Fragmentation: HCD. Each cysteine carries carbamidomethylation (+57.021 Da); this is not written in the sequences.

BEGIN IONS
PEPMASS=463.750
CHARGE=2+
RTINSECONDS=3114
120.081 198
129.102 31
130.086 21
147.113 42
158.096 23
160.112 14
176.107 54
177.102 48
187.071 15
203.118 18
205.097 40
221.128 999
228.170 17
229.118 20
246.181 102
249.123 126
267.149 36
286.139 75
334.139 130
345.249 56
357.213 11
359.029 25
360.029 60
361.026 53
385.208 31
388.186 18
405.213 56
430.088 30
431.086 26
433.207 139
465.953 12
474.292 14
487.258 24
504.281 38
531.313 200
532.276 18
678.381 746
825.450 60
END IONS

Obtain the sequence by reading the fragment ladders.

With a charge of 2+, the precursor at m/z 463.750 amounts to 925.485 Da as a neutral molecule.

y series, C-terminal residue first, counted from water plus a proton (19.018):
y1 147.113: +128.095 = K
y2 246.181: +99.068 = V
y3 345.249: +99.068 = V
y4 474.292: +129.043 = E
y5 531.313: +57.021 = G
y6 678.381: +147.068 = F
y7 825.450: +147.069 = F
From the final y ion to the full peptide (MH+): 101.04 = T

The matched peptide reads TFFGEVVK and has a calculated mass of 925.491 Da.

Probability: 90%
Ion assignments: 147.113 [y1], 246.181 [y2], 345.249 [y3], 474.292 [y4], 531.313 [y5], 678.381 [y6], 825.450 [y7], 249.123 [b2], 129.102 [y1-H2O], 130.086 [y1-NH3], 228.170 [y2-H2O], 221.128 [a2], 177.102 [internal-FG-CO], 187.071 [internal-GE], 205.097 [internal-FG], 229.118 [internal-EV], 286.139 [internal-GEV], 334.139 [internal-FGE], 385.208 [internal-GEVV], 433.207 [internal-FGEV], 120.081 [imm F]